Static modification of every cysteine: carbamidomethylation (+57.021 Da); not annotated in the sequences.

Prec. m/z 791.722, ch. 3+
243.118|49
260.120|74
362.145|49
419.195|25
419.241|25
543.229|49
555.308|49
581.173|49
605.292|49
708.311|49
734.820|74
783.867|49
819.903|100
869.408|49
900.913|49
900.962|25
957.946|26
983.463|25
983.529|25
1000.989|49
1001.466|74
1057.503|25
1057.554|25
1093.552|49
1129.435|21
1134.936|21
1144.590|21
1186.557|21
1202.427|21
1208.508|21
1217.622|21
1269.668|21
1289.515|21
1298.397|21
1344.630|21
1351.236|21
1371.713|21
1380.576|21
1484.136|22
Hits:
1) STAISLYASM(ox)DDDDVKEIKQK (confidence 0.90)
Calculated mass: 2372.1417 Da | Explained intensity: 22% | Cleavages seen: 5 of 20 | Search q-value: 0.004 | Observed mass: 2372.144 Da | Order not shown by the fragments: S1-A3, S5-L6, Y7-A8, S9-D11, D12-K21
Fragment ions: 1217.622 = y10, 783.867 = y13²⁺ +SM(ox)D, 900.913 = y15²⁺ +YA, 1000.989 = y17²⁺ +SL, 1057.503 = y18²⁺ +I, 260.120 = b3 +STA, 555.308 = b6-H2O

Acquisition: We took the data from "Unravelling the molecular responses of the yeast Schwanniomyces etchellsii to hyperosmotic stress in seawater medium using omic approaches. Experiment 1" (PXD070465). Conditions of this sample: organism: Schwanniomyces etchellsii; strain: CECT 11406; material: yeast cells. Proteolysis: trypsin. The measurements were made on TripleTOF 6600+.